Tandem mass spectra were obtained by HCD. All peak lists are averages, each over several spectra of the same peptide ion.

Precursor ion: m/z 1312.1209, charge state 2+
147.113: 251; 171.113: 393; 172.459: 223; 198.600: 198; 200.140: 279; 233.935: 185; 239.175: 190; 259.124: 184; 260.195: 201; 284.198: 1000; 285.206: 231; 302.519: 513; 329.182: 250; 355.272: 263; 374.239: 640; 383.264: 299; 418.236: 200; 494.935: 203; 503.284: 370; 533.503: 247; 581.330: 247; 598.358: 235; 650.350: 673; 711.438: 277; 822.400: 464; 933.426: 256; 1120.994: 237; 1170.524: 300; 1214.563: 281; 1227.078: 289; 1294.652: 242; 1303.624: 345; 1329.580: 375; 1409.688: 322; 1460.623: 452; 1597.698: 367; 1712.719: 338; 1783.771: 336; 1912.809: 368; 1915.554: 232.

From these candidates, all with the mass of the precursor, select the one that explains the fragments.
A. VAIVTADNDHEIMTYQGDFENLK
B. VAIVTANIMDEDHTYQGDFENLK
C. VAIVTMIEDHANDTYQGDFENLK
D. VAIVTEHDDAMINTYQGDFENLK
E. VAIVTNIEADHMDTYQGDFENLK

Choose E, VAIVTNIEADHMDTYQGDFENLK.

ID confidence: 99%
Assignments:
m/z 147.113: y1
m/z 260.195: y2
m/z 374.239: y3
m/z 503.284: y4
m/z 650.350: y5
m/z 822.400: y7
m/z 1214.563: y10
m/z 1329.580: y11
m/z 1460.623: y12
m/z 1597.698: y13
m/z 1712.719: y14
m/z 1783.771: y15
m/z 1912.809: y16
m/z 1120.994: y19^2
m/z 1170.524: y20^2
m/z 1227.078: y21^2
m/z 171.113: b2
m/z 284.198: b3
m/z 383.264: b4
m/z 598.358: b6
m/z 711.438: b7
m/z 1294.652: b12
m/z 1409.688: b13
m/z 933.426: y8-NH3
m/z 581.330: b6-NH3
m/z 355.272: a4
m/z 1303.624: precursor-NH3^2
m/z 329.182: internal TNI
m/z 285.206: b3 iso1